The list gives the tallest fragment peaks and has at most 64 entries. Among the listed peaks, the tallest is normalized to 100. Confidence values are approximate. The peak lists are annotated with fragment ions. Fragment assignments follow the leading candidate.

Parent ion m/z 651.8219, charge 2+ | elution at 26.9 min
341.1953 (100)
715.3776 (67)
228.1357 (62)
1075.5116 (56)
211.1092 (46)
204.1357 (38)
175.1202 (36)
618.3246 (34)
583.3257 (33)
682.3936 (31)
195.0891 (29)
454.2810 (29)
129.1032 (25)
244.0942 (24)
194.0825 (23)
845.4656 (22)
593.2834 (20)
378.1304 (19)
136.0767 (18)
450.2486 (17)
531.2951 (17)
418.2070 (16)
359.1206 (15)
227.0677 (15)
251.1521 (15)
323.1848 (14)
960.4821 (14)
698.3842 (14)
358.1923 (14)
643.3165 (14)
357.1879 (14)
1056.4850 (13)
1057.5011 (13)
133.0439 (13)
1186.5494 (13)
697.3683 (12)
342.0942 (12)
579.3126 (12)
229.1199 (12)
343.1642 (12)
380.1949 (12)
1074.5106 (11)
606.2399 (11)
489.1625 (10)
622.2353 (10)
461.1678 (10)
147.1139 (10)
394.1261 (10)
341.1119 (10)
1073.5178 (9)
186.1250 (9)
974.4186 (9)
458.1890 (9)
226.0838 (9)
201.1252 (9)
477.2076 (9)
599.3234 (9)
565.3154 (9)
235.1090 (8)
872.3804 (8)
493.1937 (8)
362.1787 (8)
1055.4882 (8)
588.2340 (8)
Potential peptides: no peptide assigned

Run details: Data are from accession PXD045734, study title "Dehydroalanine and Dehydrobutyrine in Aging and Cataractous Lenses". The biological material was derived from Homo sapiens. The sample: material: lens fiber cells; extract: urea-insoluble fraction. Protein cleavage by trypsin. Precursors were fragmented using HCD; instrument: Q Exactive.